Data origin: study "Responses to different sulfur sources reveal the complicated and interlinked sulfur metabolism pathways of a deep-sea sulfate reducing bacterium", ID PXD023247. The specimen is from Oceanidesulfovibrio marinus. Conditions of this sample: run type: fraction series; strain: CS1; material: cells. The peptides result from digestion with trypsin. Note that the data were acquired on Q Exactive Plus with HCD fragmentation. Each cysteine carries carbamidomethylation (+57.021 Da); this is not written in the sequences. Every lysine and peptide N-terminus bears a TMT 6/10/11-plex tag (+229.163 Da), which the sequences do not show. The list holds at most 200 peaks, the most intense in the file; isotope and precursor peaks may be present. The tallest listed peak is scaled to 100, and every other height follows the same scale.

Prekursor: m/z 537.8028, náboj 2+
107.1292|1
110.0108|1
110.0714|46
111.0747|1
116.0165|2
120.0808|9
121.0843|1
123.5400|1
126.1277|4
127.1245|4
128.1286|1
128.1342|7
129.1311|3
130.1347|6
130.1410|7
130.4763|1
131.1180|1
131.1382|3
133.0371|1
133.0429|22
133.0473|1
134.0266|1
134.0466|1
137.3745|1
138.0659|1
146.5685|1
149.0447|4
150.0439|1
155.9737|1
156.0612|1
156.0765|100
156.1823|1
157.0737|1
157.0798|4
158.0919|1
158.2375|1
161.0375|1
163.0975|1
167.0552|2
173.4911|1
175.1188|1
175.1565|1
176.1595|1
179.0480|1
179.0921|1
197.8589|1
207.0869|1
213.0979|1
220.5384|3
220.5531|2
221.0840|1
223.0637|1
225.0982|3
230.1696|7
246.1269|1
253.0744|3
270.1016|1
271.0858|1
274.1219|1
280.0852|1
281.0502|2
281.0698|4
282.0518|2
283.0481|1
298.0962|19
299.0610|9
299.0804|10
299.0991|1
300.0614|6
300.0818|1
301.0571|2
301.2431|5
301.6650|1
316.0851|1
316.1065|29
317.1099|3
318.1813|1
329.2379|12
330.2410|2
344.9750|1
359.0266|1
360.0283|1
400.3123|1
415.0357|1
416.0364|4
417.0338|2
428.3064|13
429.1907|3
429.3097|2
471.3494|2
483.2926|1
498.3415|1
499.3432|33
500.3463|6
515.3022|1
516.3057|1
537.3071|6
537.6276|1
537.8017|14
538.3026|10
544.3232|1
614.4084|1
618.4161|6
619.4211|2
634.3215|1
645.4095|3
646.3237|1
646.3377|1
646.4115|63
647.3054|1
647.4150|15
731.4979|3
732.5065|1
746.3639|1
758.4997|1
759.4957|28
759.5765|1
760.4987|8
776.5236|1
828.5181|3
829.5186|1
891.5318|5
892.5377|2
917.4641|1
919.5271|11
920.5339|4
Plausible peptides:
- VVAFICH (firm)
Monoisotopic mass: 1073.5895 Da
Share of listed intensity explained: 82%
Protein match: Protease (DQK91_14170, A0A6P1ZHW7)
Measured neutral mass: 1073.591 Da
Peptide ends: one end was not made by the enzyme
Order not shown by the fragments: none
Matched peaks:
immonium H	110.0714
immonium H+i	111.0747
immonium F	120.0808
immonium F+i	121.0843
tag reporter	126.1277
tag reporter	127.1245
tag reporter	128.1286
tag reporter	128.1342
tag reporter	129.1311
tag reporter	130.1347
tag reporter	130.1410
tag reporter	131.1382
immonium C(cam)	133.0429
immonium C(cam)+i	134.0466
y1-18	138.0659
y1	156.0765
y1+i	157.0798
intact tag	230.1696
IC-28 internal	246.1269
IC internal	274.1219
y2-18	298.0962
y2-18+i	299.0991
a1	301.2431
y2	316.1065
y2+i	317.1099
VAF internal	318.1813
b1	329.2379
b1+i	330.2410
a2	400.3123
b2	428.3064
y3	429.1907
b2+i	429.3097
a3	471.3494
b3	499.3432
b3+i	500.3463
precursor^2	537.8017
precursor^2+i	538.3026
a4	618.4161
a4+i	619.4211
b4	646.4115
b4+i	647.4150
a5	731.4979
a5+i	732.5065
y6	746.3639
b5	759.4957
b5+i	760.4987
a6	891.5318
a6+i	892.5377
b6	919.5271
b6+i	920.5339